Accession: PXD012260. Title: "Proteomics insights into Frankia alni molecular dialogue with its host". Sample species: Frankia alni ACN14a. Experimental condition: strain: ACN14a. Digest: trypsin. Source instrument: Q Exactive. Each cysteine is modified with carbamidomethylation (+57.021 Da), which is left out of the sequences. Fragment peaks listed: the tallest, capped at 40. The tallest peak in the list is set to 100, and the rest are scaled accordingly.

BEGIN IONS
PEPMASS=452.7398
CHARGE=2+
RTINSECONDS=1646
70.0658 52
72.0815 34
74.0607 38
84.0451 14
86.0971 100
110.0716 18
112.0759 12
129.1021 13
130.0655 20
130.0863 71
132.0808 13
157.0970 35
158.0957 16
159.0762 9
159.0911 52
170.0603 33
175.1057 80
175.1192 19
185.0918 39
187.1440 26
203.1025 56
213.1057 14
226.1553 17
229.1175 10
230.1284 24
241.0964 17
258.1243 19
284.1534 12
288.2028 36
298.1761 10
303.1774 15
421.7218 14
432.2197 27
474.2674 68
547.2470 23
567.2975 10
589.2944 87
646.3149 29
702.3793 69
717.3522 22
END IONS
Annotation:
74.0607 a(1)
84.0451 immonium E-H2O
86.0971 immonium L/I
175.1057 a(2)
175.1192 y(1)
185.0918 b(2)-H2O
203.1025 b(2)
229.1175 internal LD
288.2028 y(2)
298.1761 b(3)-H2O
474.2674 y(4)
589.2944 y(5)
702.3793 y(6)
Top hit: TTLDGELR
Estimated confidence: 0.99
Mods: none
Calculated mass: 903.4662 Da
Precursor mass error: -1.2 ppm
Explained intensity: 49%
Bond coverage: 5 of 7
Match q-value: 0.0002
Species: Frankia alni
Precursor neutral mass: 903.465 Da
Likely interfering peptide: WAVDEGAR/2 at m/z 452.22, with b(2) 258.1243, y(3) 303.1774, y(4) 432.2197, y(5) 547.2470, y(6) 646.3149, y(7) 717.3522